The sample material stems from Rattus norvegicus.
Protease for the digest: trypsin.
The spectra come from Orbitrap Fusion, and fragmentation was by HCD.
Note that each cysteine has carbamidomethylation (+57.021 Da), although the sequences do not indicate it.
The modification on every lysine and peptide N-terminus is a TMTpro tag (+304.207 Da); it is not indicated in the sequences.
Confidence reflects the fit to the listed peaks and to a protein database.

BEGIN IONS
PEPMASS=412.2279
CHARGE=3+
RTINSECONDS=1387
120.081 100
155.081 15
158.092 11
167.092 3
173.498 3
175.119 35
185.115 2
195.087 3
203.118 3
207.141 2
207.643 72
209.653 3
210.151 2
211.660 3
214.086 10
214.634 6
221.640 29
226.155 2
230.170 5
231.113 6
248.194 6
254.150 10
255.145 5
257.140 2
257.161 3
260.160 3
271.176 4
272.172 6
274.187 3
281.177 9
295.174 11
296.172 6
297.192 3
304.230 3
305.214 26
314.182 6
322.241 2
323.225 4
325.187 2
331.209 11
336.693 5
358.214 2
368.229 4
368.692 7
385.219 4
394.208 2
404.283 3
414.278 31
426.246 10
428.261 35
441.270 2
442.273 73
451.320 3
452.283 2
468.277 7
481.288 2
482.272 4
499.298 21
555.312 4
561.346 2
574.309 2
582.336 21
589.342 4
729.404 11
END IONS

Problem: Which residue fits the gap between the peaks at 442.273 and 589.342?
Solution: Taking the difference yields 147.069, in agreement with phenylalanine (F), residue mass 147.068.

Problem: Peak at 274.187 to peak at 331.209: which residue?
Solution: A gap of 57.022 fits glycine (G), residue mass 57.021.

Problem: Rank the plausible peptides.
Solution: HFM[+15.9949]APGVR, 99%

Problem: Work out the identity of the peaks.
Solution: 120.081 imm. F, 155.081 internal-PG, 158.092 y1-NH3, 175.119 y1, 214.634 y4 2+, 221.640 b1 2+, 254.150 internal-PGV, 257.161 y2-NH3, 274.187 y2, 295.174 b2 2+, 305.214 tag ion, 314.182 y3-NH3, 325.187 internal-APGV, 331.209 y3, 368.692 b3 2+, 414.278 a1, 428.261 y4, 442.273 b1, 482.272 y5-NH3, 499.298 y5, 561.346 a2, 582.336 y6-CH4SO, 589.342 b2, 729.404 y7-CH4SO

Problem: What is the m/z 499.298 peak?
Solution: mz=499.298; ion=y5; description=the last 5 residues (APGVR), charge 1+